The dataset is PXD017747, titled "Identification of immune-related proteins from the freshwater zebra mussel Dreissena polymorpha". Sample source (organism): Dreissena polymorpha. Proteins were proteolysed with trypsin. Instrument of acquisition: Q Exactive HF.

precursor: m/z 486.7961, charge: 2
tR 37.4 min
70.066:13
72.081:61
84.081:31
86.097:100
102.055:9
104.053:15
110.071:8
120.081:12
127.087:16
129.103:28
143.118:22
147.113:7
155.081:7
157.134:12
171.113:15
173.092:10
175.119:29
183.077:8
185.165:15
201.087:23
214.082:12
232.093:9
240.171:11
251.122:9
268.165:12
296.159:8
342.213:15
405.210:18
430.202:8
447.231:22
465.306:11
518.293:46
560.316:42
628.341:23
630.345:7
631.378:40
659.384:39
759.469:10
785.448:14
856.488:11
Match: VAK(carb)ILTER [fairly confident]
PTMs: carbamylation on K3
Molecular formula: C42H77N13O13
Error: +1.3 ppm
Intensity explained: 47%
From protein: Protein kinase domain-containing protein (DPMN_108067, A0A9D4K8C6)
Protein positions: 144-151
Protein's organism: Dreissena polymorpha
Neutral mass: 971.578 Da
Order not fixed by the main ion series: V1-A2, T6-E7
Fragment ions: imm V (72.081) | imm L/I (86.097) | imm E (102.055) | a2 (143.118) | b2 (171.113) | y1 (175.119) | b3 (342.213) | y3 (405.210) | y4 (518.293) | y5 (631.378) | y6-17 (785.448) | y7-17 (856.488)